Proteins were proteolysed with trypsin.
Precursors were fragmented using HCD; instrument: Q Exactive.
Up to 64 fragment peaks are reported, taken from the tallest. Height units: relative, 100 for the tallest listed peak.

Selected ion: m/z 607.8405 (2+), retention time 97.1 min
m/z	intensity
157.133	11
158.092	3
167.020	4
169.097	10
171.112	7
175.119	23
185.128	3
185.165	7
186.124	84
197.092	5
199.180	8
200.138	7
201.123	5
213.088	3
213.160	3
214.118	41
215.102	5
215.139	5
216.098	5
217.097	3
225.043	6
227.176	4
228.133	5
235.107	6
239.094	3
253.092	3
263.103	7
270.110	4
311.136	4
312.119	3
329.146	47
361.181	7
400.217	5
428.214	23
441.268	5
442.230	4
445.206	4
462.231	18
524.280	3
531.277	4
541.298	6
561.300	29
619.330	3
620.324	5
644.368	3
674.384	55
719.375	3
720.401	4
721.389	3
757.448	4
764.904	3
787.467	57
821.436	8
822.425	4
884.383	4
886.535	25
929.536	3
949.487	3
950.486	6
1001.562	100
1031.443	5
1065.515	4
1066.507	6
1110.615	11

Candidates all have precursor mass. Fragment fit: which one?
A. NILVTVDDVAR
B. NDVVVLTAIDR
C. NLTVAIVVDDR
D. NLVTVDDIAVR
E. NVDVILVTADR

E: NVDVILVTADR. The b and y ions that match come to 2 for A, 5 for B, 2 for C, 2 for D and 12 for E.

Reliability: confident
What each peak is:
175.119	y1
361.181	y3
462.231	y4
561.300	y5
674.384	y6
787.467	y7
886.535	y8
1001.562	y9
214.118	b2
329.146	b3
428.214	b4
541.298	b5
158.092	y1-NH3
445.206	y4-NH3
197.092	b2-NH3
311.136	b3-H2O
312.119	b3-NH3
186.124	a2
400.217	a4
185.165	int VI-CO
199.180	int IL-CO
201.123	int VT
213.160	int VI
215.102	int VD
227.176	int IL
441.268	int DVIL